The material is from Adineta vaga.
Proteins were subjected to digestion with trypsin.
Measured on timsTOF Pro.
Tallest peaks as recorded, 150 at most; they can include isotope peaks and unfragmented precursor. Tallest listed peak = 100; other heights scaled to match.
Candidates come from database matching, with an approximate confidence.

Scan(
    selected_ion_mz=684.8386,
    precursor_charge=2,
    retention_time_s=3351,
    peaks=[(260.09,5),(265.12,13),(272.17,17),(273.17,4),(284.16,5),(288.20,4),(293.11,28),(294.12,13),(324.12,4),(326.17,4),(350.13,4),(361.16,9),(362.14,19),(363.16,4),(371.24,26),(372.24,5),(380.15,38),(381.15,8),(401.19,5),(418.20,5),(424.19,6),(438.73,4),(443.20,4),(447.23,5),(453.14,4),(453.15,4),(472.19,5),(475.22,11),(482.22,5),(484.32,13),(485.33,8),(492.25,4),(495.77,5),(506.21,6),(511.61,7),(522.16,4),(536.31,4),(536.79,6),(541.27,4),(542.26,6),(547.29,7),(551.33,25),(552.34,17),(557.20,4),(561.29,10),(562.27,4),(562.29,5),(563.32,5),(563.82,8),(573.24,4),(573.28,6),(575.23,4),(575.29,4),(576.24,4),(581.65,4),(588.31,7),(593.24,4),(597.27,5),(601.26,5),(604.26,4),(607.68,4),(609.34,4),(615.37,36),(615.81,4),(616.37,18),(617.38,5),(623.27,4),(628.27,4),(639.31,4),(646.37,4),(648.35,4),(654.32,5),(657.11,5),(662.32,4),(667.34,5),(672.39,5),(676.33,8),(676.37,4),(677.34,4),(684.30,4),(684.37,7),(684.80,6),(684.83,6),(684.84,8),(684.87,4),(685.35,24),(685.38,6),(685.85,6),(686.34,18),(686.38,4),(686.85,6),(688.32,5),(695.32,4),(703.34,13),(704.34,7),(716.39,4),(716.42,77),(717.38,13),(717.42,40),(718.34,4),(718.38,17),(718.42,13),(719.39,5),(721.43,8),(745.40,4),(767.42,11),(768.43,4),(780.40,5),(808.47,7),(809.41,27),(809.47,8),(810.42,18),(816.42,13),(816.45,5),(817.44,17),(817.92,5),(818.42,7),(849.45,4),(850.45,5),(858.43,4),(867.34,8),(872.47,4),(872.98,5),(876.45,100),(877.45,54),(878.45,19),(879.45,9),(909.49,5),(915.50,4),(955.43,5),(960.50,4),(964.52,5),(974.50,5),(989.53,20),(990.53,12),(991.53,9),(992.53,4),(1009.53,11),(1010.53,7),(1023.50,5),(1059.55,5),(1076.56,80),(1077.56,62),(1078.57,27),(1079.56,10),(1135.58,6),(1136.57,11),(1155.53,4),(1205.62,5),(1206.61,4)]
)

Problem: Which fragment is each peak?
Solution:
y2 +PR: 272.17
y3 +V: 371.24
y4 +I: 484.32
y5 +M: 615.37
y6 +T: 716.42
y7 +C[Carbamidomethyl]: 876.45
y7++: 438.73
y8 +L: 989.53
y9 +S: 1076.56
y10 +E: 1205.62
b2 +YE: 293.11
b3 +S: 380.15
y7-H2O: 858.43
b3-H2O: 362.14
b4-H2O: 475.22
b7-H2O: 867.34
a2: 265.12
precursor-NH3++: 676.33
internal SLC[Carbamidomethyl]: 361.16
internal LC[Carbamidomethyl]TM: 506.21
y2 13C: 273.17
b2 13C: 294.12
y3 13C: 372.24
b3 13C: 381.15
y5 13C: 616.37
y5 13C2: 617.38
y6 13C: 717.42
y6 13C2: 718.42
y7 13C: 877.45
y7 13C2: 878.45
y7 13C3: 879.45
y8 13C: 990.53
y8 13C2: 991.53
y8 13C3: 992.53
y9 13C: 1077.56
y9 13C2: 1078.57
y10 13C: 1206.61

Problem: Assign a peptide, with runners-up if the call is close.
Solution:
  YESLC[Carbamidomethyl]TMIVPR (0.99)

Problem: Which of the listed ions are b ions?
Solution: b2 and b3.